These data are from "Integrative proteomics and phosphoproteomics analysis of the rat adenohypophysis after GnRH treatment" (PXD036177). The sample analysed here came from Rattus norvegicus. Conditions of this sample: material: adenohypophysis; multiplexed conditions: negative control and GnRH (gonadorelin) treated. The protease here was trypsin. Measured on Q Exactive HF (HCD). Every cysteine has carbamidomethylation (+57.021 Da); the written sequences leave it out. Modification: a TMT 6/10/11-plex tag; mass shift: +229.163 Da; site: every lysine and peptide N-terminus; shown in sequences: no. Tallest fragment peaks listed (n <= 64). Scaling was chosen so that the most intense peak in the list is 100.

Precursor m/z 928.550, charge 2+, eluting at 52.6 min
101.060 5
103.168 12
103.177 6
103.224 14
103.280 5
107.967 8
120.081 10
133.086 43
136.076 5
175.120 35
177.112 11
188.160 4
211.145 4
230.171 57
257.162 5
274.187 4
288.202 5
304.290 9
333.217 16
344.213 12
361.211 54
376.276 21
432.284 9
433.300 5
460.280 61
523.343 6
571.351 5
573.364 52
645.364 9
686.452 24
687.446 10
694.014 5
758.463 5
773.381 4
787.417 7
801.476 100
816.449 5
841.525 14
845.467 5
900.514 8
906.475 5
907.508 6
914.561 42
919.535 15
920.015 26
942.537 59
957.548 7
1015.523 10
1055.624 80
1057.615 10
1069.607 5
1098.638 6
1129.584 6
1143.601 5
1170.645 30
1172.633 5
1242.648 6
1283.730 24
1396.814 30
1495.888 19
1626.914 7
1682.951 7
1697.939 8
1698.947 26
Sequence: MVLLDLPSIGSQVVR
Reliability: 99%
Modified residues: only the fixed ones
Elemental formula: C80[13C]4H147N20[15N]O23S
Calculated mass: 1855.0804 Da
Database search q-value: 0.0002
Precursor neutral mass: 1855.085 Da
Matched peaks:
* 175.120 = y1
* 274.187 = y2
* 645.364 = y6
* 942.537 = y9
* 1055.624 = y10
* 1170.645 = y11
* 1283.730 = y12
* 1396.814 = y13
* 1495.888 = y14
* 361.211 = b1
* 460.280 = b2
* 573.364 = b3
* 686.452 = b4
* 801.476 = b5
* 914.561 = b6
* 1098.638 = b8
* 257.162 = y2-NH3
* 333.217 = a1
* 432.284 = a2
* 919.535 = precursor-H2O(2+)
* 211.145 = int. LP
* 230.171 = cleaved tag
Probably co-isolated: NLNSEIDNILVNLR/2 at m/z 928.53, with y2 288.202, b5 787.417, y7 841.525, b7 1015.523, b9 1242.648